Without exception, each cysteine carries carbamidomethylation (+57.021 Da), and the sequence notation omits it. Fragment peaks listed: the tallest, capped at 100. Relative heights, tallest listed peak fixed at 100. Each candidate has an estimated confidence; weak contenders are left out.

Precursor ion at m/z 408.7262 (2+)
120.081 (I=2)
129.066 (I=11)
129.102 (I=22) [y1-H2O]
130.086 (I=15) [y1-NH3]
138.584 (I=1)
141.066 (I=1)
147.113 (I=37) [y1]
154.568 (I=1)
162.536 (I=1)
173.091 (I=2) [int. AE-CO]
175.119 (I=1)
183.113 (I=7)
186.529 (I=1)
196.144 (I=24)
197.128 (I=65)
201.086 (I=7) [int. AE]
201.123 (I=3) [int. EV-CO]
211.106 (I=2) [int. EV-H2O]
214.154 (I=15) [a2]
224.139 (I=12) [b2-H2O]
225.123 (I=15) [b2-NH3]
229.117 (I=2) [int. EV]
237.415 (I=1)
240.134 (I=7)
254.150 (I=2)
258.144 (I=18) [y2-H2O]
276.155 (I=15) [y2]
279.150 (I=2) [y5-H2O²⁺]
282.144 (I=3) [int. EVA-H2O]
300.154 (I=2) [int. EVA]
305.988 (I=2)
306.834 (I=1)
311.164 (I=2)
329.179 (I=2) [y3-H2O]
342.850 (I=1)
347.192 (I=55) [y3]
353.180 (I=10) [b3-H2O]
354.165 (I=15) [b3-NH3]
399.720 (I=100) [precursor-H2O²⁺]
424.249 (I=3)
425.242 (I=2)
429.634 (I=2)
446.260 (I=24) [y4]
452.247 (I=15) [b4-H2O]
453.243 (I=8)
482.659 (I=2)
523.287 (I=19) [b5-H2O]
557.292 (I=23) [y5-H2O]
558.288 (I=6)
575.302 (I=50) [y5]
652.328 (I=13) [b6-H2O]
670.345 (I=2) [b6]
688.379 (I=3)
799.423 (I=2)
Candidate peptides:
- QIEVAEK (high)
Mods: none
Mass error: -1.3 ppm
Matched intensity: 76%
Bonds covered: 5 of 6

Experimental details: Organism: Homo sapiens. Ions fragmented via HCD.